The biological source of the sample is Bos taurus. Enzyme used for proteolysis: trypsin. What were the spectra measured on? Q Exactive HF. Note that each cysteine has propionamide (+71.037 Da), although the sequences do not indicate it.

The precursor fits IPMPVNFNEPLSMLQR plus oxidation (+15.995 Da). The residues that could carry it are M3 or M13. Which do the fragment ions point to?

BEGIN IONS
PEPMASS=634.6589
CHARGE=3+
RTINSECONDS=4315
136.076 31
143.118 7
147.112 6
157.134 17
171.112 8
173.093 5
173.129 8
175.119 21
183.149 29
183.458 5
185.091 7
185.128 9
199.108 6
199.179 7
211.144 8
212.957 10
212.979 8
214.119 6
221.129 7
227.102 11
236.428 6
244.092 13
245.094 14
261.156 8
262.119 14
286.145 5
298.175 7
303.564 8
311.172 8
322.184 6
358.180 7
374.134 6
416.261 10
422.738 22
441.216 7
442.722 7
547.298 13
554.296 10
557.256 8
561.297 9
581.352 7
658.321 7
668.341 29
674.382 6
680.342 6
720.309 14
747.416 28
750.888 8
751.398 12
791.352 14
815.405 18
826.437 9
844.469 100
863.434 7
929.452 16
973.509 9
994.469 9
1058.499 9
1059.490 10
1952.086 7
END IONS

When tested against b6 at 668.341, y6 at 747.416 and y7 at 844.469, the placement at M3 holds and the placement at M13 does not. The site turns out to be M3: IPM[Oxidation]PVNFNEPLSMLQR.

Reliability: 0.98
Matched peaks: y1 175.119 | a2 183.149 | int(EP-CO) 199.108 | b2 211.144 | int(VN) 214.119 | int(EP) 227.102 | int(NE) 244.092 | int(PM[Oxidation]) 245.094 | int(NF) 262.119 | y2-NH3 286.145 | int(PLS) 298.175 | int(PVN) 311.172 | b3 358.180 | y3 416.261 | y7 2+ 422.738 | int(PM[Oxidation]PV) 441.216 | y4 547.298 | b5 554.296 | b6 668.341 | y6 747.416 | b7 815.405 | y7 844.469 | b8 929.452 | y8 973.509 | b9 1058.499